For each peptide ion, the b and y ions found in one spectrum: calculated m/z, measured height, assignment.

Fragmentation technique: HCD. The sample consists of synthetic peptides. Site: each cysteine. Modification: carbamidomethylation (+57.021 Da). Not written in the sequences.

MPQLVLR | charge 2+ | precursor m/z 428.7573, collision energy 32
moz = 175.119; rel_int = 21; annotation = y1
moz = 229.101; rel_int = 3; annotation = b2
moz = 288.203; rel_int = 12; annotation = y2
moz = 357.159; rel_int = 5; annotation = b3
moz = 363.237; rel_int = 100; annotation = y6²⁺
moz = 387.271; rel_int = 29; annotation = y3
moz = 470.243; rel_int = 1; annotation = b4
moz = 500.355; rel_int = 81; annotation = y4
moz = 628.414; rel_int = 96; annotation = y5
moz = 725.467; rel_int = 96; annotation = y6

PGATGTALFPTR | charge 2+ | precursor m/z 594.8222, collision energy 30
moz = 155.081; rel_int = 83; annotation = b2
moz = 175.119; rel_int = 23; annotation = y1
moz = 226.119; rel_int = 95; annotation = b3
moz = 327.166; rel_int = 43; annotation = b4
moz = 373.219; rel_int = 68; annotation = y3
moz = 384.188; rel_int = 11; annotation = b5
moz = 482.267; rel_int = 4; annotation = y9²⁺
moz = 485.235; rel_int = 11; annotation = b6
moz = 520.288; rel_int = 54; annotation = y4
moz = 556.273; rel_int = 10; annotation = b7
moz = 633.372; rel_int = 45; annotation = y5
moz = 669.357; rel_int = 20; annotation = b8
moz = 704.409; rel_int = 51; annotation = y6
moz = 805.457; rel_int = 36; annotation = y7
moz = 816.425; rel_int = 7; annotation = b9
moz = 862.478; rel_int = 100; annotation = y8
moz = 963.526; rel_int = 72; annotation = y9
moz = 1034.563; rel_int = 36; annotation = y10
moz = 1091.584; rel_int = 75; annotation = y11

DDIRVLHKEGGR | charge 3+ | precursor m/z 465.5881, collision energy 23
moz = 175.119; rel_int = 2; annotation = y1
moz = 231.061; rel_int = 2; annotation = b2
moz = 273.653; rel_int = 59; annotation = y5²⁺
moz = 289.162; rel_int = 21; annotation = y3
moz = 300.161; rel_int = 2; annotation = b5²⁺
moz = 342.183; rel_int = 28; annotation = y6²⁺
moz = 398.725; rel_int = 4; annotation = y7²⁺
moz = 418.204; rel_int = 82; annotation = y4
moz = 425.233; rel_int = 41; annotation = b7²⁺
moz = 448.259; rel_int = 4; annotation = y8²⁺
moz = 489.280; rel_int = 100; annotation = b8²⁺
moz = 500.246; rel_int = 4; annotation = b4
moz = 526.310; rel_int = 6; annotation = y9²⁺
moz = 546.299; rel_int = 55; annotation = y5
moz = 553.801; rel_int = 20; annotation = b9²⁺
moz = 582.852; rel_int = 6; annotation = y10²⁺
moz = 599.315; rel_int = 7; annotation = b5
moz = 610.823; rel_int = 2; annotation = b11²⁺
moz = 683.358; rel_int = 7; annotation = y6
moz = 712.399; rel_int = 25; annotation = b6
moz = 849.458; rel_int = 26; annotation = b7

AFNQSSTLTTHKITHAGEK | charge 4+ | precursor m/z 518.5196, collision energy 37
moz = 147.113; rel_int = 79; annotation = y1
moz = 219.113; rel_int = 82; annotation = b2
moz = 276.155; rel_int = 8; annotation = y2
moz = 333.177; rel_int = 71; annotation = y3
moz = 340.858; rel_int = 8; annotation = y9³⁺
moz = 404.214; rel_int = 79; annotation = y4
moz = 442.253; rel_int = 9; annotation = y8²⁺
moz = 510.783; rel_int = 93; annotation = y9²⁺
moz = 541.273; rel_int = 50; annotation = y5
moz = 561.307; rel_int = 54; annotation = y10²⁺
moz = 580.301; rel_int = 28; annotation = b16³⁺
moz = 611.831; rel_int = 100; annotation = y11²⁺
moz = 642.321; rel_int = 79; annotation = y6
moz = 642.322; rel_int = 79; annotation = b18³⁺
moz = 668.373; rel_int = 89; annotation = y12²⁺
moz = 718.896; rel_int = 62; annotation = y13²⁺
moz = 755.405; rel_int = 95; annotation = y7
moz = 762.412; rel_int = 66; annotation = y14²⁺
moz = 805.928; rel_int = 53; annotation = y15²⁺
moz = 883.500; rel_int = 95; annotation = y8
moz = 1020.559; rel_int = 34; annotation = y9
moz = 1121.606; rel_int = 27; annotation = y10
moz = 1222.654; rel_int = 16; annotation = y11

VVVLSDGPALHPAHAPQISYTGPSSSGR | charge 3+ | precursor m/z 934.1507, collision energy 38
moz = 136.073; rel_int = 2; annotation = Y immonium
moz = 175.119; rel_int = 6; annotation = y1
moz = 199.144; rel_int = 100; annotation = b2
moz = 232.140; rel_int = 2; annotation = y2
moz = 295.648; rel_int = 1; annotation = y6²⁺
moz = 298.213; rel_int = 32; annotation = b3
moz = 319.172; rel_int = 2; annotation = y3
moz = 406.204; rel_int = 3; annotation = y4
moz = 411.297; rel_int = 2; annotation = b4
moz = 493.237; rel_int = 2; annotation = y5
moz = 590.289; rel_int = 6; annotation = y6
moz = 647.311; rel_int = 14; annotation = y7
moz = 668.828; rel_int = 1; annotation = y13²⁺
moz = 704.347; rel_int = 1; annotation = y14²⁺
moz = 748.358; rel_int = 13; annotation = y8
moz = 772.876; rel_int = 1; annotation = y15²⁺
moz = 781.428; rel_int = 3; annotation = b16²⁺
moz = 856.921; rel_int = 2; annotation = y17²⁺
moz = 911.422; rel_int = 7; annotation = y9
moz = 925.451; rel_int = 2; annotation = y18²⁺
moz = 998.454; rel_int = 17; annotation = y10
moz = 1088.610; rel_int = 1; annotation = b11
moz = 1094.548; rel_int = 4; annotation = y22²⁺
moz = 1111.538; rel_int = 7; annotation = y11
moz = 1195.578; rel_int = 3; annotation = y24²⁺
moz = 1239.596; rel_int = 3; annotation = y12
moz = 1336.649; rel_int = 31; annotation = y13
moz = 1407.686; rel_int = 10; annotation = y14
moz = 1544.745; rel_int = 5; annotation = y15
moz = 1615.782; rel_int = 2; annotation = y16
moz = 1712.835; rel_int = 14; annotation = y17
moz = 1849.894; rel_int = 1; annotation = y18

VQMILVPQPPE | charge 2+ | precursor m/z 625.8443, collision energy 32
moz = 148.060; rel_int = 2; annotation = y1
moz = 228.134; rel_int = 11; annotation = b2
moz = 245.113; rel_int = 20; annotation = y2
moz = 342.166; rel_int = 100; annotation = y3
moz = 359.175; rel_int = 8; annotation = b3
moz = 470.225; rel_int = 1; annotation = y4
moz = 472.259; rel_int = 8; annotation = b4
moz = 567.277; rel_int = 6; annotation = y5
moz = 585.343; rel_int = 9; annotation = b5
moz = 666.346; rel_int = 5; annotation = y6
moz = 684.411; rel_int = 7; annotation = b6
moz = 892.514; rel_int = 1; annotation = y8
moz = 909.523; rel_int = 2; annotation = b8

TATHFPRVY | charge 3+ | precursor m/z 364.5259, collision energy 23
moz = 173.092; rel_int = 9; annotation = b2
moz = 182.081; rel_int = 4; annotation = y1
moz = 206.103; rel_int = 3; annotation = b4²⁺
moz = 267.655; rel_int = 5; annotation = y4²⁺
moz = 279.637; rel_int = 3; annotation = b5²⁺
moz = 281.150; rel_int = 1; annotation = y2
moz = 341.190; rel_int = 7; annotation = y5²⁺
moz = 406.214; rel_int = 2; annotation = b7²⁺
moz = 409.719; rel_int = 31; annotation = y6²⁺
moz = 411.199; rel_int = 13; annotation = b4
moz = 437.251; rel_int = 3; annotation = y3
moz = 455.748; rel_int = 1; annotation = b8²⁺
moz = 460.243; rel_int = 69; annotation = y7²⁺
moz = 495.761; rel_int = 100; annotation = y8²⁺
moz = 534.303; rel_int = 64; annotation = y4
moz = 558.267; rel_int = 1; annotation = b5
moz = 681.372; rel_int = 32; annotation = y5
moz = 818.431; rel_int = 3; annotation = y6

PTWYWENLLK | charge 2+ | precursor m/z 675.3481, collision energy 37
moz = 147.113; rel_int = 97; annotation = y1
moz = 199.108; rel_int = 100; annotation = b2
moz = 260.197; rel_int = 56; annotation = y2
moz = 373.281; rel_int = 22; annotation = y3
moz = 385.187; rel_int = 25; annotation = b3
moz = 487.324; rel_int = 66; annotation = y4
moz = 548.250; rel_int = 15; annotation = b4
moz = 616.366; rel_int = 49; annotation = y5
moz = 802.446; rel_int = 77; annotation = y6
moz = 965.509; rel_int = 76; annotation = y7
moz = 1151.588; rel_int = 38; annotation = y8
moz = 1252.636; rel_int = 26; annotation = y9

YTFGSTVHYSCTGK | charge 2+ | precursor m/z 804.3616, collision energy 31
moz = 147.113; rel_int = 10; annotation = y1
moz = 204.134; rel_int = 21; annotation = y2
moz = 265.118; rel_int = 32; annotation = b2
moz = 305.182; rel_int = 16; annotation = y3
moz = 426.687; rel_int = 9; annotation = y7²⁺
moz = 465.213; rel_int = 13; annotation = y4
moz = 469.208; rel_int = 6; annotation = b4
moz = 476.221; rel_int = 5; annotation = y8²⁺
moz = 526.745; rel_int = 2; annotation = y9²⁺
moz = 552.245; rel_int = 48; annotation = y5
moz = 570.261; rel_int = 15; annotation = y10²⁺
moz = 598.772; rel_int = 29; annotation = y11²⁺
moz = 657.288; rel_int = 2; annotation = b6
moz = 672.306; rel_int = 100; annotation = y12²⁺
moz = 715.308; rel_int = 58; annotation = y6
moz = 722.830; rel_int = 45; annotation = y13²⁺
moz = 756.356; rel_int = 2; annotation = b7
moz = 852.367; rel_int = 93; annotation = y7
moz = 893.415; rel_int = 14; annotation = b8
moz = 951.435; rel_int = 30; annotation = y8
moz = 1052.483; rel_int = 24; annotation = y9
moz = 1056.479; rel_int = 9; annotation = b9
moz = 1139.515; rel_int = 24; annotation = y10
moz = 1196.536; rel_int = 62; annotation = y11
moz = 1303.541; rel_int = 1; annotation = b11
moz = 1343.605; rel_int = 38; annotation = y12
moz = 1404.589; rel_int = 2; annotation = b12
moz = 1444.653; rel_int = 5; annotation = y13
moz = 1461.610; rel_int = 2; annotation = b13

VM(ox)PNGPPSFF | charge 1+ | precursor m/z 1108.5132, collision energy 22
moz = 247.111; rel_int = 1; annotation = b2
moz = 594.292; rel_int = 29; annotation = y5
moz = 612.281; rel_int = 3; annotation = b6
moz = 651.314; rel_int = 13; annotation = y6
moz = 796.366; rel_int = 4; annotation = b8
moz = 862.409; rel_int = 100; annotation = y8
moz = 943.434; rel_int = 17; annotation = b9
moz = 1009.445; rel_int = 2; annotation = y9

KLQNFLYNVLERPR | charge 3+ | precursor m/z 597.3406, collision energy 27
moz = 175.119; rel_int = 5; annotation = y1
moz = 214.640; rel_int = 11; annotation = y3²⁺
moz = 242.186; rel_int = 9; annotation = b2
moz = 272.172; rel_int = 3; annotation = y2
moz = 335.703; rel_int = 2; annotation = y5²⁺
moz = 370.245; rel_int = 6; annotation = b3
moz = 385.238; rel_int = 2; annotation = y6²⁺
moz = 428.273; rel_int = 3; annotation = y3
moz = 442.259; rel_int = 5; annotation = y7²⁺
moz = 484.288; rel_int = 5; annotation = b4
moz = 511.277; rel_int = 8; annotation = b8²⁺
moz = 523.791; rel_int = 9; annotation = y8²⁺
moz = 557.315; rel_int = 2; annotation = y4
moz = 560.811; rel_int = 3; annotation = b9²⁺
moz = 580.333; rel_int = 13; annotation = y9²⁺
moz = 631.356; rel_int = 3; annotation = b5
moz = 653.867; rel_int = 15; annotation = y10²⁺
moz = 670.399; rel_int = 5; annotation = y5
moz = 710.888; rel_int = 39; annotation = y11²⁺
moz = 744.440; rel_int = 4; annotation = b6
moz = 759.925; rel_int = 2; annotation = b12²⁺
moz = 774.918; rel_int = 100; annotation = y12²⁺
moz = 831.460; rel_int = 86; annotation = y13²⁺
moz = 907.504; rel_int = 3; annotation = b7
moz = 1021.547; rel_int = 4; annotation = b8
moz = 1362.742; rel_int = 2; annotation = b11

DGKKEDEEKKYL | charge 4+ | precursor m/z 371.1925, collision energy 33
moz = 132.102; rel_int = 100; annotation = y1
moz = 173.056; rel_int = 15; annotation = b2
moz = 276.181; rel_int = 10; annotation = y4²⁺
moz = 279.648; rel_int = 43; annotation = b5²⁺
moz = 295.165; rel_int = 50; annotation = y2
moz = 301.151; rel_int = 6; annotation = b3
moz = 337.161; rel_int = 30; annotation = b6²⁺
moz = 340.703; rel_int = 17; annotation = y5²⁺
moz = 394.540; rel_int = 6; annotation = y9³⁺
moz = 396.535; rel_int = 18; annotation = b10³⁺
moz = 401.682; rel_int = 6; annotation = b7²⁺
moz = 405.224; rel_int = 9; annotation = y6²⁺
moz = 423.260; rel_int = 39; annotation = y3
moz = 429.246; rel_int = 16; annotation = b4
moz = 437.238; rel_int = 8; annotation = y10³⁺
moz = 450.889; rel_int = 48; annotation = b11³⁺
moz = 456.245; rel_int = 94; annotation = y11³⁺
moz = 462.737; rel_int = 27; annotation = y7²⁺
moz = 466.204; rel_int = 9; annotation = b8²⁺
moz = 527.259; rel_int = 19; annotation = y8²⁺
moz = 530.251; rel_int = 13; annotation = b9²⁺
moz = 551.355; rel_int = 23; annotation = y4
moz = 558.288; rel_int = 58; annotation = b5
moz = 591.306; rel_int = 43; annotation = y9²⁺
moz = 594.299; rel_int = 25; annotation = b10²⁺
moz = 673.315; rel_int = 14; annotation = b6
moz = 680.398; rel_int = 9; annotation = y5
moz = 802.358; rel_int = 9; annotation = b7
moz = 809.440; rel_int = 5; annotation = y6
moz = 924.467; rel_int = 8; annotation = y7
moz = 931.400; rel_int = 10; annotation = b8